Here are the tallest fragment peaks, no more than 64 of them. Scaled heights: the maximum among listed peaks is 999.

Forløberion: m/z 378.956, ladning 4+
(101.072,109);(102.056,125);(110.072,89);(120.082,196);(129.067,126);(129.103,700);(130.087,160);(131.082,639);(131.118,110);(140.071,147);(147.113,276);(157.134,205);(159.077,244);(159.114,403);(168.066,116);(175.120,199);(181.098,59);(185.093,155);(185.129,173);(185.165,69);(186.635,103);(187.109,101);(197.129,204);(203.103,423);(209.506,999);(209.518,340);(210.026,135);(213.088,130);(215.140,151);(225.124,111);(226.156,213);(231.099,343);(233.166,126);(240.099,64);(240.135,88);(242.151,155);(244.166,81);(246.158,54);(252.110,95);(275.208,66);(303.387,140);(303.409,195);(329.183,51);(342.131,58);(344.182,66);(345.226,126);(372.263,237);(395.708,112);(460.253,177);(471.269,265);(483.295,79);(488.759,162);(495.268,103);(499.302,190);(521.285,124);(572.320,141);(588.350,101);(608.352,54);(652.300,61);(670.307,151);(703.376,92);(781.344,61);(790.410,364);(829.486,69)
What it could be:
1. TEIQPDEKAEPKK | near certain
Modified residues: none | Molecular formula: C65H109N17O24 | Theoretical neutral mass: 1511.7831 Da | Bonds covered: 7 of 12 | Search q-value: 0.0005 | Source protein: ATP synthase subunit gamma, mitochondrial (ATPsyngamma, O01666) | Position in protein: 81-93 | Protein's organism: Drosophila melanogaster | Neutral mass: 1511.795 Da | Order not shown by the fragments: T1-E2, P5-D6, E7-E10
Peak labels:
(101.072,109) [Imm-Q];(102.056,125) [Imm-E];(110.072,89) [n/a];(120.082,196) [n/a];(129.067,126) [n/a];(129.103,700) [y1-18];(130.087,160) [y1-17];(131.082,639) [n/a];(131.118,110) [n/a];(140.071,147) [n/a];(147.113,276) [y1];(157.134,205) [n/a];(159.077,244) [n/a];(159.114,403) [n/a];(168.066,116) [n/a];(175.120,199) [n/a];(181.098,59) [n/a];(185.093,155) [n/a];(185.129,173) [n/a];(185.165,69) [n/a];(186.635,103) [y3(2+)];(187.109,101) [n/a];(197.129,204) [n/a];(203.103,423) [a2];(209.506,999) [n/a];(209.518,340) [n/a];(210.026,135) [n/a];(213.088,130) [b2-18];(215.140,151) [n/a];(225.124,111) [n/a];(226.156,213) [n/a];(231.099,343) [b2];(233.166,126) [n/a];(240.099,64) [n/a];(240.135,88) [n/a];(242.151,155) [y4-18(2+)];(244.166,81) [n/a];(246.158,54) [n/a];(252.110,95) [n/a];(275.208,66) [y2];(303.387,140) [n/a];(303.409,195) [n/a];(329.183,51) [n/a];(342.131,58) [n/a];(344.182,66) [b3];(345.226,126) [n/a];(372.263,237) [y3];(395.708,112) [n/a];(460.253,177) [n/a];(471.269,265) [n/a];(483.295,79) [y4-18];(488.759,162) [n/a];(495.268,103) [n/a];(499.302,190) [n/a];(521.285,124) [y9(2+)];(572.320,141) [n/a];(588.350,101) [n/a];(608.352,54) [n/a];(652.300,61) [n/a];(670.307,151) [n/a];(703.376,92) [n/a];(781.344,61) [n/a];(790.410,364) [n/a];(829.486,69) [y7]
Likely co-fragmented peptide: SASVSDKDVAR (3+, m/z 378.86): 159.077 (b2), 175.120 (y1), 246.158 (y2), 345.226 (y3), 460.253 (y4), 588.350 (y5), 703.376 (y6), 790.410 (y7)

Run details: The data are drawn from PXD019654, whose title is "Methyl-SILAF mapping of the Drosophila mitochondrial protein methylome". Taxon: Drosophila melanogaster. Peptides were generated by digestion with trypsin. Dissociation method: HCD.